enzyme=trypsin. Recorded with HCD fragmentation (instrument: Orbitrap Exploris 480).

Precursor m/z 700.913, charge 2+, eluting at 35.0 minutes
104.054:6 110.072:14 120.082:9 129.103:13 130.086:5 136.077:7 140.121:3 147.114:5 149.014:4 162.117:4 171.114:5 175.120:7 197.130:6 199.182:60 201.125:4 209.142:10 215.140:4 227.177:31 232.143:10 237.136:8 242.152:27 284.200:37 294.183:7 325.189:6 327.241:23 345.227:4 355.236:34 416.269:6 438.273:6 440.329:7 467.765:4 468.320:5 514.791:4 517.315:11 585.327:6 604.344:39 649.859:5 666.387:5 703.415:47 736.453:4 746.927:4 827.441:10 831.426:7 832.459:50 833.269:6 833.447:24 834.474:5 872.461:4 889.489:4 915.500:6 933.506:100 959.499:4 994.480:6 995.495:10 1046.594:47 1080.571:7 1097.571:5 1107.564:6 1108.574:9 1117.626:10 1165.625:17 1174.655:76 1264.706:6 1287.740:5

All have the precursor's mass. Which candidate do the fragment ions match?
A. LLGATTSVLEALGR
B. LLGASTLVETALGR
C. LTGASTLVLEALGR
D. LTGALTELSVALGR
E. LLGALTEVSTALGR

Option E, LLGALTEVSTALGR. Matched ions (b and y): 11 for A, 12 for B, 6 for C, 6 for D and 17 for E.

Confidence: 99%
Peak identities: internal LG at 171.114, y1 at 175.120, internal LT-H2O at 197.130, a2 at 199.182, internal LT at 215.140, b2 at 227.177, y2 at 232.143, internal LGA at 242.152, b3 at 284.200, a4 at 327.241, y3 at 345.227, b4 at 355.236, y4 at 416.269, a5 at 440.329, b5 at 468.320, y10-H2O^2+ at 514.791, y5 at 517.315, y6 at 604.344, y7 at 703.415, y8 at 832.459, y9-H2O at 915.500, y9 at 933.506, y10 at 1046.594, y11 at 1117.626, y12 at 1174.655, y13 at 1287.740